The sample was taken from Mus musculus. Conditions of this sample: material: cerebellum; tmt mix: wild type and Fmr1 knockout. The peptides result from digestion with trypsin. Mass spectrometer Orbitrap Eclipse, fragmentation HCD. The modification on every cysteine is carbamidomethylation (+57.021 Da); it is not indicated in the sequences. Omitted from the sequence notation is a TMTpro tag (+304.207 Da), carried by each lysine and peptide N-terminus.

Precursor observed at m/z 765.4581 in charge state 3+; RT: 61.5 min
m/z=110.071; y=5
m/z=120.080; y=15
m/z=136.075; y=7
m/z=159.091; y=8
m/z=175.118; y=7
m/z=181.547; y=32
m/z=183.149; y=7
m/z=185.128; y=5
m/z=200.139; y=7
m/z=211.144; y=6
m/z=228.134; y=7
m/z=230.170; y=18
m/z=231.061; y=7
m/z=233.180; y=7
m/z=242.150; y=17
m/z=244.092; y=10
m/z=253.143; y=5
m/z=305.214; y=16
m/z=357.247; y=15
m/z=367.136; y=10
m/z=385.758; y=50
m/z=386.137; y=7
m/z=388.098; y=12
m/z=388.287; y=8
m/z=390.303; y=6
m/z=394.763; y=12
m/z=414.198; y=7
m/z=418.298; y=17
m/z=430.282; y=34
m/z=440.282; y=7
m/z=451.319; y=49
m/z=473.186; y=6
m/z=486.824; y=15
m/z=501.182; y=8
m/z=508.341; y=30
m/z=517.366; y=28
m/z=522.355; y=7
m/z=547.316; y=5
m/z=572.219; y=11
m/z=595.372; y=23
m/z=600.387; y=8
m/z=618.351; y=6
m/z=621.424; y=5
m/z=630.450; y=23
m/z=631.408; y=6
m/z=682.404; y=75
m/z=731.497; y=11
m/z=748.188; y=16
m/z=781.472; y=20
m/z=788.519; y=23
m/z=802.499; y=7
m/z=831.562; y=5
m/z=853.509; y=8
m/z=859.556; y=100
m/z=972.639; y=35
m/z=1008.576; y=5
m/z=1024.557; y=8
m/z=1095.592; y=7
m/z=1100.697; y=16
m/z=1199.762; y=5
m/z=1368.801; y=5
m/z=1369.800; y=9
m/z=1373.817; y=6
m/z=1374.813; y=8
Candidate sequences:
1. LVLTGAIQVADQVSSGK (prob. 99%)
Mods: only the fixed ones
Monoisotopic mass: 2293.3502 Da
Precursor error: +1.0 ppm
Explained intensity: 57%
Measured neutral mass: 2293.352 Da
Order not fixed by the main ion series: D11-Q12
Peak assignments: 185.128 [int. AI], 200.139 [int. QV-CO], 228.134 [int. QV], 242.150 [int. IQ], 244.092 [int. DQ], 305.214 [tag ion], 390.303 [a1], 414.198 [int. QVAD], 418.298 [b1], 451.319 [y1], 508.341 [y2], 517.366 [b2], 595.372 [y3], 630.450 [b3], 682.404 [y4], 731.497 [b4], 781.472 [y5], 788.519 [b5], 831.562 [a6], 859.556 [b6], 972.639 [b7], 1024.557 [y7], 1095.592 [y8], 1100.697 [b8], 1199.762 [b9], 1368.801 [b11-NH3]